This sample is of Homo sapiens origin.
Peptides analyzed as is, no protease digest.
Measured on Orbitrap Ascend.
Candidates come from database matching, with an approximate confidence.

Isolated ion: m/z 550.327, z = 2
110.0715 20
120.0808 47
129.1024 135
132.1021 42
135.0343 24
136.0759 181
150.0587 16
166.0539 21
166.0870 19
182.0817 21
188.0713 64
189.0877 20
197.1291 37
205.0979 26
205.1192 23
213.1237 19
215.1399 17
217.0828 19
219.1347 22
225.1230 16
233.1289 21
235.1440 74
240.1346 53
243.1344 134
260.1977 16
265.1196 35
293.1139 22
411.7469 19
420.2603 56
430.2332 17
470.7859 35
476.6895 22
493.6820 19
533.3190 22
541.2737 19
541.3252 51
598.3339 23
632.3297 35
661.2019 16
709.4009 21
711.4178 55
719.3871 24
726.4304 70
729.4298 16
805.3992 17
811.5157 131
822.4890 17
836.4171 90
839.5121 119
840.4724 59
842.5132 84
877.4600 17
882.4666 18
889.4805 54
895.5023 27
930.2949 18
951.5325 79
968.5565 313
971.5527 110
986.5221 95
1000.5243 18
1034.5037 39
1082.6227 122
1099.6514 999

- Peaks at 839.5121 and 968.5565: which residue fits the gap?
  A difference of 129.0444 is observed; it matches glutamate (E), residue mass 129.0426.

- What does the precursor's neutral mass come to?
  1098.639 Da, from (m/z − 1.00728) × 2.

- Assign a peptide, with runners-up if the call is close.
  KEIRQALEL
ID confidence: very strong, 99%

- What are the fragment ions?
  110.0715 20 ?
120.0808 47 ?
129.1024 135 ?
132.1021 42 y1
135.0343 24 ?
136.0759 181 ?
150.0587 16 ?
166.0539 21 ?
166.0870 19 ?
182.0817 21 ?
188.0713 64 ?
189.0877 20 ?
197.1291 37 ?
205.0979 26 ?
205.1192 23 ?
213.1237 19 ?
215.1399 17 ?
217.0828 19 ?
219.1347 22 ?
225.1230 16 ?
233.1289 21 ?
235.1440 74 ?
240.1346 53 b2-H2O
243.1344 134 y2-H2O
260.1977 16 ?
265.1196 35 ?
293.1139 22 ?
411.7469 19 b7-NH3^2
420.2603 56 b7^2
430.2332 17 ?
470.7859 35 ?
476.6895 22 ?
493.6820 19 ?
533.3190 22 ?
541.2737 19 ?
541.3252 51 prec-H2O^2
598.3339 23 ?
632.3297 35 ?
661.2019 16 ?
709.4009 21 b6-NH3
711.4178 55 y6-H2O
719.3871 24 ?
726.4304 70 b6
729.4298 16 y6
805.3992 17 ?
811.5157 131 a7
822.4890 17 b7-NH3
836.4171 90 ?
839.5121 119 b7
840.4724 59 ?
842.5132 84 y7
877.4600 17 ?
882.4666 18 ?
889.4805 54 ?
895.5023 27 ?
930.2949 18 ?
951.5325 79 b8-NH3
968.5565 313 b8
971.5527 110 y8
986.5221 95 ?
1000.5243 18 ?
1034.5037 39 ?
1082.6227 122 ?
1099.6514 999 prec

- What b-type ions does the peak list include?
  b6, b7 and b8.